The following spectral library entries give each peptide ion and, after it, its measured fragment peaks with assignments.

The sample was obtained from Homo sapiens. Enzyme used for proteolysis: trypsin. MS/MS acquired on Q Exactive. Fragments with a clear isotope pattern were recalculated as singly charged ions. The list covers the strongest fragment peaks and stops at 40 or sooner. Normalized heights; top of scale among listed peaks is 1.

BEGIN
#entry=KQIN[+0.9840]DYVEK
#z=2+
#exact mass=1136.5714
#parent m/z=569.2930
idx	m/z (Th)	Intensity	Annotation
1	84.045	0.180	imm(E-H2O)
2	84.081	1.000	imm(K-NH3)
3	86.097	0.068	imm(L/I)
4	88.040	0.070	imm(D)
5	101.071	0.109	imm(Q)
6	101.107	0.096	a1
7	102.055	0.246	imm(E)
8	105.066	0.244
9	110.071	0.061
10	115.086	0.073
11	129.102	0.935	y1-H2O
12	130.086	0.194	y1-NH3
13	131.081	0.081
14	133.043	0.110
15	136.075	0.118	imm(Y)
16	141.066	0.444
17	147.112	0.233	y1
18	159.076	0.401
19	173.055	0.077
20	187.071	0.467
21	204.134	0.163
22	222.123	0.056
23	239.150	0.095	b2-H2O
24	240.134	0.188	b2-NH3
25	244.093	0.171
26	248.069	0.119
27	258.144	0.162	y2-H2O
28	276.155	0.143	y2
29	315.166	0.057
30	333.176	0.070
31	370.245	0.057	b3
32	375.223	0.055	y3
33	394.123	0.064	internal-N[+0.9840]DY
34	493.191	0.063	internal-N[+0.9840]DYV
35	653.309	0.080	y5
36	768.341	0.181	y6
37	881.429	0.096	y7
38	1083.474	0.055
39	1084.478	0.067
40	1137.583	0.151	precursor
END
Certainty: confident

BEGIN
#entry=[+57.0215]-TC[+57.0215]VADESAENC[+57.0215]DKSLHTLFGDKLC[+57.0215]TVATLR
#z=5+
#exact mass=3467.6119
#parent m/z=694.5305
idx	m/z (Th)	Intensity	Annotation
1	245.077	0.071	internal-DE
2	246.090	0.067
3	260.105	0.040	internal-C[+57.0215]V
4	274.084	0.095
5	291.111	0.156	a2
6	319.107	0.240	b2
7	327.166	0.068
8	418.175	0.098	b3
9	460.288	0.128	y4
10	559.355	0.115	y5
11	587.939	0.033
12	604.240	0.033	b5
13	617.333	0.107	y11(2+)
14	660.403	0.181	y6
15	713.095	0.039
16	717.353	0.034
17	746.357	0.082
18	759.857	0.037
19	811.410	0.068
20	820.435	0.320	y7
21	854.424	0.069
22	860.095	0.035	y22(3+)
23	860.428	0.073	y22(3+)+i
24	883.776	0.071	y23(3+)
25	912.789	0.087	y24(3+)
26	933.516	0.163	y8
27	988.466	0.033
28	1012.487	0.039
29	1018.157	0.102
30	1174.683	1.000
31	1233.664	0.068	y11
32	1380.730	0.315	y12
33	1493.816	0.183	y13
34	1594.856	0.250	y14
35	1731.932	0.065	y15
36	2449.235	0.199	y21
37	2979.418	0.204
38	3033.448	0.130	y27-H2O
39	3050.451	0.265
40	3150.520	0.104	y28
END
Certainty: probable